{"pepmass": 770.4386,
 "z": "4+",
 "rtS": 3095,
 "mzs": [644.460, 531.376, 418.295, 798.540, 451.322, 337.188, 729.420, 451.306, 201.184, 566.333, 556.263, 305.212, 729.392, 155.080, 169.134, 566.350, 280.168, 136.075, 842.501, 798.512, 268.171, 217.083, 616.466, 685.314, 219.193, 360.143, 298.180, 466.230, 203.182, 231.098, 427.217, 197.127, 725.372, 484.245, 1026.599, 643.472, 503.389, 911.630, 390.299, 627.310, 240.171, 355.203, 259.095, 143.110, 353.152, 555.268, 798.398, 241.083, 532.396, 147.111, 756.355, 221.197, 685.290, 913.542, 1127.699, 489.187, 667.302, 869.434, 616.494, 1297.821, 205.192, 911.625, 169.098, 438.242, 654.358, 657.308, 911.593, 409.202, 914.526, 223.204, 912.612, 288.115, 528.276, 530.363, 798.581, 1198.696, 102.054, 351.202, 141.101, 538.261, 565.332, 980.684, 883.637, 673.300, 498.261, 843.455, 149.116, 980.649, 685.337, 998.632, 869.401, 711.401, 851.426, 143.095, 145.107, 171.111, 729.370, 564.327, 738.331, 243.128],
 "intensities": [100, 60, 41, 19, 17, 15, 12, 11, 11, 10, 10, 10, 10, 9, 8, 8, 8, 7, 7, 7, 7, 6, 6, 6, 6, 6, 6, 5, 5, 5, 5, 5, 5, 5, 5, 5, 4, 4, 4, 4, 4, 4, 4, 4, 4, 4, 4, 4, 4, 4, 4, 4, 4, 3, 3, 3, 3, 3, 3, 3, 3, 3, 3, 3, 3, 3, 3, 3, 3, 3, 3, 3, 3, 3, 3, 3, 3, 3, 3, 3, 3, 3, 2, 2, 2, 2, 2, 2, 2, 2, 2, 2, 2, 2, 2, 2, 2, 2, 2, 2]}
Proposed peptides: {"[iTRAQ8plex]-ILIPGISEAVAPVTEEELALYDK[iTRAQ8plex]": "99%"}
Chemical formula: C127[13C]14H232N30[15N]2O43
Theoretical neutral mass: 3077.7361 Da
Mass error: -3.5 ppm
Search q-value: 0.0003
From protein: Cytosolic non-specific dipeptidase (CNDP2, A0ABI7X4T6)
Protein positions: 257-279
Taxon: Felis catus
Observed mass: 3077.725 Da
Labelled peaks: b3 at 644.460, b2 at 531.376, b1 at 418.295, b5 at 798.540, y1 at 451.322, y3 at 729.420, int(PVTEE) at 556.263, tag ion at 305.212, int(PG) at 155.080, int(PV-CO) at 169.134, y2 at 566.350, Imm-Y at 136.075, y4 at 842.501, int(SE) at 217.083, a3 at 616.466, int(TEE) at 360.143, int(TE) at 231.098, int(PVTE) at 427.217, int(PV) at 197.127, int(PGISE) at 484.245, y6 at 1026.599, a2 at 503.389, a1 at 390.299, int(EE) at 259.095, int(EE-H2O) at 241.083, y5 at 913.542, b8 at 1127.699, int(TEEE) at 489.187, b10 at 1297.821, b6 at 911.625, int(AP) at 169.098, Imm-E at 102.054, int(AP-CO) at 141.101, b7-H2O at 980.649, y3-H2O at 711.401, int(GI) at 171.111

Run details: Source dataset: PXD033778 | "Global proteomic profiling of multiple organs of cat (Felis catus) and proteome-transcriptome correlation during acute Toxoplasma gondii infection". The biological source of the sample is Felis catus. Cats were orally infected with Toxoplasma gondii PRU cysts or given PBS, and six organs were harvested on day 7 post-infection. iTRAQ 8-plex proteomics compared infected and control cats in each organ. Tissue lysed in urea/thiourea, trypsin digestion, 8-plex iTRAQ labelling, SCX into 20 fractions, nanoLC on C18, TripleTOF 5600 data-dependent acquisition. Sample details: time: 7 days post-infection. Protease for the digest: trypsin. Data acquired on TripleTOF 5600.